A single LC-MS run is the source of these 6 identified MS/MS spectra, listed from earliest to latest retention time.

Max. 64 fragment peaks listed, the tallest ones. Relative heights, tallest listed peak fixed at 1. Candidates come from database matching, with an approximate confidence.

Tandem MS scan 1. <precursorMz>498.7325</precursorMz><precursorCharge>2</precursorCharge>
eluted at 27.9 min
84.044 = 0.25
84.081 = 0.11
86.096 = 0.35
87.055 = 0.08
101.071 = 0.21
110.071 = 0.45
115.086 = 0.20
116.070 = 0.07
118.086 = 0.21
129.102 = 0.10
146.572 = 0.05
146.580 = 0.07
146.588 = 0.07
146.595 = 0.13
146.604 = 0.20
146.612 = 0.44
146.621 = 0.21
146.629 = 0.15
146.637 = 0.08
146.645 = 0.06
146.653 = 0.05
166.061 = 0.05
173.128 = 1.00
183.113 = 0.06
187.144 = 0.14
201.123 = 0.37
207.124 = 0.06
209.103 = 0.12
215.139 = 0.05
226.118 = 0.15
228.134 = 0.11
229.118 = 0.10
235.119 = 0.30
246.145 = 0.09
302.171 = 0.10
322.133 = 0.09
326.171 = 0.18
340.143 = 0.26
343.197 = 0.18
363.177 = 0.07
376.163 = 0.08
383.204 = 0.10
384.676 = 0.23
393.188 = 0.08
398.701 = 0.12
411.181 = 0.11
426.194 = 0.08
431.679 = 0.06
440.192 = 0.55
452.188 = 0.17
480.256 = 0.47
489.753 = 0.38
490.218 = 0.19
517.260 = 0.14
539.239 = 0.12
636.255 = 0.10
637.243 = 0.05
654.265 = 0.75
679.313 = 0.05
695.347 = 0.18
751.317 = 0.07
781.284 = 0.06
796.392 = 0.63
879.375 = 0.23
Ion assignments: 654.265 b(6); 440.192 b(8)²⁺; 110.071 immonium H; 340.143 b(3); 84.044 immonium Q-NH3; 879.375 b(8); 101.071 immonium Q; 118.086 y(1); 490.218 precursor-NH3²⁺; 343.197 y(3); 326.171 y(3)-NH3; 452.188 internal HAQD; 539.239 b(5); 411.181 b(4); 228.134 y(2)-H2O; 636.255 b(6)-H2O; 229.118 y(2)-NH3; 246.145 y(2); 322.133 b(3)-H2O; 376.163 b(7)²⁺; 751.317 b(7); 431.679 b(8)-NH3²⁺; 637.243 b(6)-NH3
Candidates, best first:
1. AMHAQDPQV | 0.99
Mods: none
Probable second peptide in the scan: SLTSQPHQV, charge 2, m/z 498.76; its peaks: 201.123 b(2); 302.171 b(3); 383.204 y(3); 480.256 y(4); 517.260 b(5); 695.347 y(6); 796.392 y(7)

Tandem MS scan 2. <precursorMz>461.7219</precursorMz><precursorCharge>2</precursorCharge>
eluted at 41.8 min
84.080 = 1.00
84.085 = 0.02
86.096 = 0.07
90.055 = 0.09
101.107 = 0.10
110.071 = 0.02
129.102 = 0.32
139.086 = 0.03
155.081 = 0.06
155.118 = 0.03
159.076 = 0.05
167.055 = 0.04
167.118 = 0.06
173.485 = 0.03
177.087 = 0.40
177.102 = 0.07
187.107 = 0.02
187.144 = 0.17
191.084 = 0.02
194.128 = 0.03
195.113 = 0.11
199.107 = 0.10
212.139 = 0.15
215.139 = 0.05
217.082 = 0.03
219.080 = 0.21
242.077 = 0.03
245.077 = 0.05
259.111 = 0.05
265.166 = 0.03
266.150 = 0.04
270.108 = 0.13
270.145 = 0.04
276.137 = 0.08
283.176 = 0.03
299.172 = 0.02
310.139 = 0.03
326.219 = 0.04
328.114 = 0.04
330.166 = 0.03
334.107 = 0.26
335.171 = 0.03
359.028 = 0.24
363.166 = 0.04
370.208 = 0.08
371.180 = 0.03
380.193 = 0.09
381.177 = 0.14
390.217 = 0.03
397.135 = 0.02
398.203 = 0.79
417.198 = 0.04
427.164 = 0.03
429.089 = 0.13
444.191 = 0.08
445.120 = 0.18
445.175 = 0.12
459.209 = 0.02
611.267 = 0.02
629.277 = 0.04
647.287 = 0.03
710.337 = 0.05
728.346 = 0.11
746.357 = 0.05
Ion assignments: 177.087 y(2); 187.144 a(2); 728.346 b(7)-H2O; 90.055 y(1); 86.096 immonium L/I; 746.357 b(7); 159.076 y(2)-H2O; 215.139 b(2); 629.277 b(6)-H2O; 647.287 b(6); 330.166 b(3); 459.209 b(4)
Candidates, best first:
1. TLDETSVSA | 0.99
Mods: none

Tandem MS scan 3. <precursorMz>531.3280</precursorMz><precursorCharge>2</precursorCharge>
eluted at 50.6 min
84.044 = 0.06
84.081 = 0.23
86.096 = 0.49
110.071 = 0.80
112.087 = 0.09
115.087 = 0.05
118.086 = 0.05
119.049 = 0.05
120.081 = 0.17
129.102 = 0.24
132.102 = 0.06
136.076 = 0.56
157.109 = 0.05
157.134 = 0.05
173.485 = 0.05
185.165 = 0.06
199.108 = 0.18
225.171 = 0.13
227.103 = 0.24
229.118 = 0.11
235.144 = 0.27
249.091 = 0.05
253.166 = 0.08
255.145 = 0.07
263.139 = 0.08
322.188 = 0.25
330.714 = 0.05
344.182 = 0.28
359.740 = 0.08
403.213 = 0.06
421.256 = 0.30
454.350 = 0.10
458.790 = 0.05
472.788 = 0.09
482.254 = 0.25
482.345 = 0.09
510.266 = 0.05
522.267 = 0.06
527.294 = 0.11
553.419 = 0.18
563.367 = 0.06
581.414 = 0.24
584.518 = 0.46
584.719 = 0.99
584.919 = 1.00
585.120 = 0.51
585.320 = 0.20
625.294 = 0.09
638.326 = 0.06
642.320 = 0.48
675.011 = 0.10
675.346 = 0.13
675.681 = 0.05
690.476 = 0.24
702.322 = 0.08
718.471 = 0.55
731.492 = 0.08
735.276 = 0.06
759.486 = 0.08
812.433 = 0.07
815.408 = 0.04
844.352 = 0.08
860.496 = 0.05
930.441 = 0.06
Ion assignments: 110.071 immonium H; 718.471 b(6); 86.096 immonium L/I; 344.182 y(3); 690.476 a(6); 581.414 b(5); 553.419 a(5); 229.118 y(2)-H2O; 454.350 a(4); 482.345 b(4); 112.087 immonium R-NH3; 472.788 b(8)²⁺; 253.166 b(2)-NH3; 359.740 b(6)²⁺; 84.044 immonium E-H2O; 118.086 y(1)
Candidates, best first:
1. RLVIVHPEV | 0.98
Mods: none

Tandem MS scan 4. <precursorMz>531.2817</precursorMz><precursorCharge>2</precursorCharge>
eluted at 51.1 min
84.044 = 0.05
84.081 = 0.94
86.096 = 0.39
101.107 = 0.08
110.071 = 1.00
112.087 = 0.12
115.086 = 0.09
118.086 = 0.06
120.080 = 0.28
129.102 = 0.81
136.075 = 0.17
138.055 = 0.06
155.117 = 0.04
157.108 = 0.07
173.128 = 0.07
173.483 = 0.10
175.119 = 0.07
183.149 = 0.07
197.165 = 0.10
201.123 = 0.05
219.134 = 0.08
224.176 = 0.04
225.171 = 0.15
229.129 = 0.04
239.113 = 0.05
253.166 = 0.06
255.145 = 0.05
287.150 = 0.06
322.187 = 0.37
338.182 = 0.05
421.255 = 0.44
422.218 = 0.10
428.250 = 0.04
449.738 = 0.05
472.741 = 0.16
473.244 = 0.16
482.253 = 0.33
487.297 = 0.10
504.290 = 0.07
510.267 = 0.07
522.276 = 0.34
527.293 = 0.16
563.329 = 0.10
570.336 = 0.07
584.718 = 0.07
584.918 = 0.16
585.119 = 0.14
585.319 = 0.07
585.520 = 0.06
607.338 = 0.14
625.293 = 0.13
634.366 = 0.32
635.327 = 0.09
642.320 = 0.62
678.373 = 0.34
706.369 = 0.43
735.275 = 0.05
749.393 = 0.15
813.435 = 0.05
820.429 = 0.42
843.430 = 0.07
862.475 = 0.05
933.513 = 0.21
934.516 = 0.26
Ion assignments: 110.071 immonium H; 706.369 b(6); 86.096 immonium L/I; 522.276 precursor-H2O²⁺; 678.373 a(6); 120.080 immonium F; 473.244 b(8)²⁺ isotope; 472.741 b(8)²⁺; 607.338 a(5); 112.087 immonium R-NH3; 422.218 b(7)²⁺; 635.327 b(5); 219.134 y(2); 504.290 b(4); 843.430 b(7); 118.086 y(1); 253.166 b(2)-NH3; 338.182 y(3)-H2O; 201.123 y(2)-H2O
Candidates, best first:
1. RLFSMAHTV | 0.99
Mods: none
Probable second peptide in the scan: KLADFGLARA, charge 2, m/z 531.31; its peaks: 428.250 b(4); 487.297 y(5); 634.366 y(6); 749.393 y(7); 820.429 y(8); 933.513 y(9)

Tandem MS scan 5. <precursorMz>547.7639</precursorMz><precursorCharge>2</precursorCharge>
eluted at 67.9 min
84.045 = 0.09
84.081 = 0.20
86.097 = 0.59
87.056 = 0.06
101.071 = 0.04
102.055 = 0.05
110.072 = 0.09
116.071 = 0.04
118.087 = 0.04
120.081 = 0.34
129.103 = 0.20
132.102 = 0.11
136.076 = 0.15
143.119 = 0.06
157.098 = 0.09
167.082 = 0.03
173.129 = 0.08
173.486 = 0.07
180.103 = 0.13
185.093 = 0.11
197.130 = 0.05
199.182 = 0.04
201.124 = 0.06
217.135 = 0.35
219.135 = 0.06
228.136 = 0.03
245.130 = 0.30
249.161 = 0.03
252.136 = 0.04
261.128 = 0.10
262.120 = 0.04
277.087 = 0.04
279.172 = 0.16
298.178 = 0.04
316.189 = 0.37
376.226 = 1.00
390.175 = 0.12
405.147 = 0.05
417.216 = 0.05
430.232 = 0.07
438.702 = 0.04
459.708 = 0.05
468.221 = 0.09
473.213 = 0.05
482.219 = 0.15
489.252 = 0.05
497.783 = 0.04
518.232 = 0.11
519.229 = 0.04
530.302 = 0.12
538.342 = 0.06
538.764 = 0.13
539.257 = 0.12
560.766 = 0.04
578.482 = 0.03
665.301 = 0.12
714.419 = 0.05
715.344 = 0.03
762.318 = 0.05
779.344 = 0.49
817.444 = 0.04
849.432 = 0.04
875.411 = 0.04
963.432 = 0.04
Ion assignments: 86.097 immonium L/I; 779.344 b(6); 316.189 y(3); 120.081 immonium F; 538.764 precursor-H2O²⁺; 665.301 b(5); 390.175 b(3); 539.257 precursor-NH3²⁺; 518.232 b(4); 132.102 y(1); 261.128 b(2); 84.045 immonium E-H2O; 430.232 y(4); 87.056 immonium N; 219.135 y(2); 201.124 y(2)-H2O; 405.147 internal M[+15.9949]EQ; 762.318 b(6)-NH3; 197.130 b(2)-CH4SO; 102.055 immonium E; 101.071 immonium Q; 963.432 b(8); 298.178 y(3)-H2O; 715.344 b(6)-CH4SO
Candidates, best first:
1. IM[+15.9949]EQFNPSL | 0.99
Mods: oxidation on M2

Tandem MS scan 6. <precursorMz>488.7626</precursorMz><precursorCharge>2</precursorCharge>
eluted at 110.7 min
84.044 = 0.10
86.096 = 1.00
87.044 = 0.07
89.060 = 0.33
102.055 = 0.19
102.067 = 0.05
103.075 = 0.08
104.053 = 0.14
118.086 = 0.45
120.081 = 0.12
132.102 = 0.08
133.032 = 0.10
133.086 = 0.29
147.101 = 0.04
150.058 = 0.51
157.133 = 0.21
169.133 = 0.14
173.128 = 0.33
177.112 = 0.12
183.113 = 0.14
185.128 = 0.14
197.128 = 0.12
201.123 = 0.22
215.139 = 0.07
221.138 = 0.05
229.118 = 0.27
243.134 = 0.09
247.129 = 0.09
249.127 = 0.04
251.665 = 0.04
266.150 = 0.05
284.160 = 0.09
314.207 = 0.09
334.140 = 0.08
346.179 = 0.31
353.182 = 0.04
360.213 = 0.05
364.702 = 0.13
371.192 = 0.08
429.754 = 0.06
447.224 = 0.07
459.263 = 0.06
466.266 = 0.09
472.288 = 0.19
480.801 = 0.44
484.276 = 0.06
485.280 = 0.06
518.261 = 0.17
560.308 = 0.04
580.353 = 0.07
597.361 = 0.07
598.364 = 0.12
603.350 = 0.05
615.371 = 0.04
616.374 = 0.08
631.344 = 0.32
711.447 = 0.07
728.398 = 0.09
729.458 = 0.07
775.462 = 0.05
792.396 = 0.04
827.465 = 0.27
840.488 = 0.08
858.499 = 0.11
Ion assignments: 86.096 immonium L/I; 150.058 y(1); 631.344 b(6); 346.179 y(3); 827.465 b(8); 157.133 a(2); 518.261 b(5); 104.053 immonium M; 185.128 b(2); 120.081 immonium F; 728.398 b(7); 371.192 b(4); 334.140 internal ADF; 447.224 internal LADF; 459.263 y(4); 603.350 a(6); 792.396 y(7); 249.127 y(2); 353.182 b(4)-H2O
Candidates, best first:
1. ALADFLPVM | 0.99
Mods: none

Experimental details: Source organism: Homo sapiens. The sample: run type: fraction series; strain: SK-N-MC expressing HLA-A*02:01; material: cells; health: Ewing sarcoma; treatment: interferon gamma; dose: 100 IU/mL; time: 24 h; extract: HLA class I peptides (bb7.2 immunoprecipitation); fraction: 10. Prep note: protease digestion skipped. Recorded with HCD fragmentation (instrument: Orbitrap Fusion).